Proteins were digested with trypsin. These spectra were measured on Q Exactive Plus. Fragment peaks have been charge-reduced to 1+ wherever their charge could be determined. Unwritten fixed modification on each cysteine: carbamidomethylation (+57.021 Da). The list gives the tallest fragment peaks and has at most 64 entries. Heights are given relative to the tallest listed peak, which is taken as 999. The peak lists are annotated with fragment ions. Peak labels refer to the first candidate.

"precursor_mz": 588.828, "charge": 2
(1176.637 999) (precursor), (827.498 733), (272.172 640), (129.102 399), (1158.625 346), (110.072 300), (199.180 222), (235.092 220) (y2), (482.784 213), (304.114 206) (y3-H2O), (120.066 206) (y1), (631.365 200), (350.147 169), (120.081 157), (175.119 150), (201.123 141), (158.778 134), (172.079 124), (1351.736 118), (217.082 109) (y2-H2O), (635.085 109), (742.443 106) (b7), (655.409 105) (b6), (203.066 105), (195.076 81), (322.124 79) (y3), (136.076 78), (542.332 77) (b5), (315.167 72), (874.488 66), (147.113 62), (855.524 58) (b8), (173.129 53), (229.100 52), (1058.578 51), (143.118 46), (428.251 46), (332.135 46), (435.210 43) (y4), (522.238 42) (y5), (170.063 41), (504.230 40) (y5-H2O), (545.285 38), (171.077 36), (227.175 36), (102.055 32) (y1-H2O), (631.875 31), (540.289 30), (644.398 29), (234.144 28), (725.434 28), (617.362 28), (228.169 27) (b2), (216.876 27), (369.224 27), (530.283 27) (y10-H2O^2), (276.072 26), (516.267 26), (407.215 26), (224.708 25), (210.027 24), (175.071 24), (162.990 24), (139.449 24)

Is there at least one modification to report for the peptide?
None.

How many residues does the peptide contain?
Residue count: 11.

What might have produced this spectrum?
VKNSLLSLSDT
Posterior probability: 99%

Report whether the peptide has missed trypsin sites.
It contains 1, located after K2.

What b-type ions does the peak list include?
b2, b5, b6, b7 and b8.

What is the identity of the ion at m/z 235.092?
The ion at m/z 235.092 is y2, corresponding to the last 2 residues (DT), charge 1+.